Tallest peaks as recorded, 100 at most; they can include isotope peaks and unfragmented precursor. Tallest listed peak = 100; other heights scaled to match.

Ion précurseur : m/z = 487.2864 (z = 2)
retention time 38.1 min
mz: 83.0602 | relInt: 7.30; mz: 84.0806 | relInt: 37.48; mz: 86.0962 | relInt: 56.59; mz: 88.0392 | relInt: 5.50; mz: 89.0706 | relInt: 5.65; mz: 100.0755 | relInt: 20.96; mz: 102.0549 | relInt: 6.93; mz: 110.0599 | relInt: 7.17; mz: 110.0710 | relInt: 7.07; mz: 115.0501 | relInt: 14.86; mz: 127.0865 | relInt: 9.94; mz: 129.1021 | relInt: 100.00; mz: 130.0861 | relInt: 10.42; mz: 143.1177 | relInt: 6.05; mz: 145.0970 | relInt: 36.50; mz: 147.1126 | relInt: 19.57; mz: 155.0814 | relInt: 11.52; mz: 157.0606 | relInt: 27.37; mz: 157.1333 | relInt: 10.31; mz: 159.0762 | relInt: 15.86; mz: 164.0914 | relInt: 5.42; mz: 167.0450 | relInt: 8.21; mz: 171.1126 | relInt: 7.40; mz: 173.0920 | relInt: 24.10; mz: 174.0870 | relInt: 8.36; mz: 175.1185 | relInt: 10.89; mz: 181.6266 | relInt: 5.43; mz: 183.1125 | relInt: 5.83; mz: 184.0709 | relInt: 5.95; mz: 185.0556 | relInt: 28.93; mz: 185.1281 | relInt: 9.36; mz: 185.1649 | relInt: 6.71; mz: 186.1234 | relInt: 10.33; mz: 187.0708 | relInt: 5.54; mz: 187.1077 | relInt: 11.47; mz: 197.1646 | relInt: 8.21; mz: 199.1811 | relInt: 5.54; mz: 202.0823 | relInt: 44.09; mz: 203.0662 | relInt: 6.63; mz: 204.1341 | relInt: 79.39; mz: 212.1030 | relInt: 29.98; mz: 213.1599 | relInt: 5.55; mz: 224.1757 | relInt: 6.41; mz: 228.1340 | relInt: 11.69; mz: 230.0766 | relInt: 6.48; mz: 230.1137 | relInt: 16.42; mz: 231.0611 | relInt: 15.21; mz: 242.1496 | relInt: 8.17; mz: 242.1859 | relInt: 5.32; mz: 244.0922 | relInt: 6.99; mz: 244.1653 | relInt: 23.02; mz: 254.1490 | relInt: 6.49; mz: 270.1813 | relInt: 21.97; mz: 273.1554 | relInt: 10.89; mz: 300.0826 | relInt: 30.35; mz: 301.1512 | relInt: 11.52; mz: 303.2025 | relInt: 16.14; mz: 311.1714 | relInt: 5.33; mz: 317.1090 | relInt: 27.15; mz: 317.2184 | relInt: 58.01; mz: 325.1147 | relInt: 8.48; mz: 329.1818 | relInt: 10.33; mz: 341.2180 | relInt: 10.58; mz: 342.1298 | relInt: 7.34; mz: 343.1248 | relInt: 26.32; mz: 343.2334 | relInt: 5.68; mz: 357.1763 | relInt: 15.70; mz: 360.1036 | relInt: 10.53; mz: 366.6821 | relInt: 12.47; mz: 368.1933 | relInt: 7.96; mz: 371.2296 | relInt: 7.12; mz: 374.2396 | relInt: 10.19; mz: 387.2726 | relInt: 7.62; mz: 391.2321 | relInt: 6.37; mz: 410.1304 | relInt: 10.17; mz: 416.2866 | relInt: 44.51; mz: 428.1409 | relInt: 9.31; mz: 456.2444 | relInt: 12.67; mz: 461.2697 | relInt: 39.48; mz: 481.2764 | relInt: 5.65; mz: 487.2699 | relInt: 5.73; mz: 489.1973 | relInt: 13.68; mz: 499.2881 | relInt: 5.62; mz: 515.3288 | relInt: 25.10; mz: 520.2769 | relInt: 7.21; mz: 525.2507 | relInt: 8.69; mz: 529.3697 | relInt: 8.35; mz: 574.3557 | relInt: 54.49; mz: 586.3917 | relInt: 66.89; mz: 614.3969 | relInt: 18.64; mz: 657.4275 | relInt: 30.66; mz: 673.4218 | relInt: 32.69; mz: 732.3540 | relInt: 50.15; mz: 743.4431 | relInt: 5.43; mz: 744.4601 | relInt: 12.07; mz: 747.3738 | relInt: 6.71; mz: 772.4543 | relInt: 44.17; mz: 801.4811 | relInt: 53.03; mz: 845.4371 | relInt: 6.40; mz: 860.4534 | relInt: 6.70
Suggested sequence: ATGAVLSAVGK
Certainty: 0.99
Other candidates: n/a
Formula: C42H76N12O14; Intensity explained: 41%; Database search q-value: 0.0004; From protein: Outer envelope pore protein 16-1, chloroplastic (OEP161, Q9ZV24); Protein positions: 109-119; Organism: Arabidopsis thaliana; Precursor neutral mass: 972.558 Da
Labelled peaks:
84.0806 imm. K-NH3
86.0962 imm. L/I
129.1021 y(1)-H2O
130.0861 y(1)-NH3
145.0970 a(2)
147.1126 y(1)
155.0814 b(2)-H2O
173.0920 b(2)
186.1234 y(2)-H2O
187.1077 y(2)-NH3
204.1341 y(2)
212.1030 b(3)-H2O
228.1340 internal-GAV
230.1137 b(3)
273.1554 a(4)
301.1512 b(4)
303.2025 y(3)
329.1818 internal-TGAV
341.2180 internal-GAVL
371.2296 internal-AVLS
374.2396 y(4)
461.2697 y(5)
574.3557 y(6)
673.4218 y(7)
744.4601 y(8)
801.4811 y(9)

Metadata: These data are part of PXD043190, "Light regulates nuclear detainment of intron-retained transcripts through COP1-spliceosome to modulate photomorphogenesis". Taxon: Arabidopsis thaliana. Sample conditions: genotype: DCS2 overexpression (YFP tag); treatment: immunoprecipitation bait DCS2 (YFP tag). Protease used: trypsin. The instrument in this experiment was Orbitrap Fusion; ions were fragmented by HCD.